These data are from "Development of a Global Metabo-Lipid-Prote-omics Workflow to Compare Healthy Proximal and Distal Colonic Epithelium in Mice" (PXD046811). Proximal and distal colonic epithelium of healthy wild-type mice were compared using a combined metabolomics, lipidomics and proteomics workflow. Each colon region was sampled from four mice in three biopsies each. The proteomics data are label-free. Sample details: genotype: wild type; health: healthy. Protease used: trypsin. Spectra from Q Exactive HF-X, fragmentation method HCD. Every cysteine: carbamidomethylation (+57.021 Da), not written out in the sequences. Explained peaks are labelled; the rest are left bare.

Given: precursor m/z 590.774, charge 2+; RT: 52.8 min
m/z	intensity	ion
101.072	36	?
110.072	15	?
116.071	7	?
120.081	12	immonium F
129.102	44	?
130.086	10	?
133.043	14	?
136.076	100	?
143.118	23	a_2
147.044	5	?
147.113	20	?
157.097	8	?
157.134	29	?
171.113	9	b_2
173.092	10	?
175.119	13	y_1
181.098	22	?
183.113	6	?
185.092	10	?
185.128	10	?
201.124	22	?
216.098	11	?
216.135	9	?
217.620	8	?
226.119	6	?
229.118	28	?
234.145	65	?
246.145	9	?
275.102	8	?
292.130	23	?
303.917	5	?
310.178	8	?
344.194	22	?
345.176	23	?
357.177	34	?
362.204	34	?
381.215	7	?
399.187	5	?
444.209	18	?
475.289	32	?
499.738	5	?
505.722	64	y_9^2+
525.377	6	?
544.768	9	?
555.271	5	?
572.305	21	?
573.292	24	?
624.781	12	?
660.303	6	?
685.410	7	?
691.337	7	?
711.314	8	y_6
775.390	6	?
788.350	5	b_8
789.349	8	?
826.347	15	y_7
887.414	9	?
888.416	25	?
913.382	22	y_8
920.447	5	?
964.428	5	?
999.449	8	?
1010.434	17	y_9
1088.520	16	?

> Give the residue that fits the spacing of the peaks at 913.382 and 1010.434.
The spacing of 97.052 matches proline (P), whose residue mass is 97.053.

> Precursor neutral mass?
The neutral mass is 1179.533 Da, from (m/z − 1.00728) × 2.

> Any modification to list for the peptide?
No modifications to list.

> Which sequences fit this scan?
AVPSDGNFSMR, confident
Looks chimeric with: KAIVICPTDEDLKDR (3+), giving b_5 525.377, b_6 685.410, y_6 775.390, y_9 1088.520